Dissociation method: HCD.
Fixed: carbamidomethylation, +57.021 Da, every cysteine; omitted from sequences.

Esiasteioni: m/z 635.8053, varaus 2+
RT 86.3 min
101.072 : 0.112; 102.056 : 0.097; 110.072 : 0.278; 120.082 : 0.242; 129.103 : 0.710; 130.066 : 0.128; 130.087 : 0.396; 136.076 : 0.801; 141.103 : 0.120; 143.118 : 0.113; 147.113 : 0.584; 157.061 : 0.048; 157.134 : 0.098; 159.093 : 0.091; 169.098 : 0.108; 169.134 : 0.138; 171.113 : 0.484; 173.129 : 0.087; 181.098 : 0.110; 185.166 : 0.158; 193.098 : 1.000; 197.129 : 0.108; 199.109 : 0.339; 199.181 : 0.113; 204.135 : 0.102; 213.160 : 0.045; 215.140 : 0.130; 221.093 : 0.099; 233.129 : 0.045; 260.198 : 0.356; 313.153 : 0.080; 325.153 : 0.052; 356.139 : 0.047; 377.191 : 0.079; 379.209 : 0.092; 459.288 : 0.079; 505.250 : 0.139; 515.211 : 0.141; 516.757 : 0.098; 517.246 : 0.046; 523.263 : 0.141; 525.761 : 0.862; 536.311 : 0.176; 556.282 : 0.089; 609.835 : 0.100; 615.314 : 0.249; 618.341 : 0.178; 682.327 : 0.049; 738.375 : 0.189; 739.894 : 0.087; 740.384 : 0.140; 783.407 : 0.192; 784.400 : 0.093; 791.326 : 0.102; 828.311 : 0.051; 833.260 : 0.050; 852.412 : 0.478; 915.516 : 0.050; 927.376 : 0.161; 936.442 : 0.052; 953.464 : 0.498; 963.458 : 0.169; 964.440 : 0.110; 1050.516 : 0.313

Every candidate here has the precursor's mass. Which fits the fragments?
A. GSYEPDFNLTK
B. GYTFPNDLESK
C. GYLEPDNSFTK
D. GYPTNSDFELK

GYPTNSDFELK, labeled D.

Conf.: 0.99
Peaks accounted for:
* 147.113 = y1
* 260.198 = y2
* 536.311 = y4
* 738.375 = y6
* 852.412 = y7
* 953.464 = y8
* 1050.516 = y9
* 525.761 = y9^2+
* 221.093 = b2
* 129.103 = y1-H2O
* 130.087 = y1-NH3
* 936.442 = y8-NH3
* 516.757 = y9-H2O^2+
* 517.246 = y9-NH3^2+
* 193.098 = a2
* 171.113 = internal-PT-CO
* 181.098 = internal-PT-H2O
* 199.109 = internal-PT
* 313.153 = internal-PTN
* 515.211 = internal-PTNSD
* 102.056 = imm. E
* 120.082 = imm. F
* 136.076 = imm. Y